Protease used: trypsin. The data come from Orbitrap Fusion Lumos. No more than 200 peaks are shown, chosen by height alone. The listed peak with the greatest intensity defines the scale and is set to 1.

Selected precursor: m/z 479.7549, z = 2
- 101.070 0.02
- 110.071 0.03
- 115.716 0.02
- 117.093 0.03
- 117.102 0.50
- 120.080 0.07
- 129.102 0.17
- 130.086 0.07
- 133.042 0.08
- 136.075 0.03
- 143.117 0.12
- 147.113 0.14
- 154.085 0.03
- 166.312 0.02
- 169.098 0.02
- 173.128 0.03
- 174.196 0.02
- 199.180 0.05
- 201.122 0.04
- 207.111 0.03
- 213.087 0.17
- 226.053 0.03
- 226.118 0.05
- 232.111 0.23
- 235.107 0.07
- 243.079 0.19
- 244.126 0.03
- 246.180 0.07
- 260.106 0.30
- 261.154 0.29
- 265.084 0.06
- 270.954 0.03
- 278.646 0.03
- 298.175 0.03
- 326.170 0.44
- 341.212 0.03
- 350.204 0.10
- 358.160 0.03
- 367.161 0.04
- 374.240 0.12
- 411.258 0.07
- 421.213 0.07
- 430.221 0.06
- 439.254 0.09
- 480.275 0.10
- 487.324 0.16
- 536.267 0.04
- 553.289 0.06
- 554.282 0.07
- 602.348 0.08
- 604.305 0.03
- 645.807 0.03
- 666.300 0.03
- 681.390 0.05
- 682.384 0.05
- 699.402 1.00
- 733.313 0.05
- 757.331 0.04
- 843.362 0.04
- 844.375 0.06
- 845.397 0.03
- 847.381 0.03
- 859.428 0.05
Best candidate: VC(+57.02)PDLLNK
Conf.: firm, 99%
Theoretical neutral mass: 957.4954 Da | Mass error: -0.1 ppm | Intensity explained: 61% | Neutral mass: 957.495 Da
Annotated peaks:
699.402 y(6)
326.170 PDL internal
260.106 b(2)
261.154 y(2)
232.111 a(2)
213.087 PD internal
129.102 y(1)-H2O
487.324 y(4)
147.113 y(1)
374.240 y(3)
350.204 y(6)²⁺
439.254 PDLL internal
602.348 y(5)
133.042 imm C(cam)
421.213 y(7)-H2O²⁺
130.086 y(1)-NH3
430.221 y(7)²⁺
682.384 y(6)-NH3
681.390 y(6)-H2O
859.428 y(7)
244.126 y(2)-NH3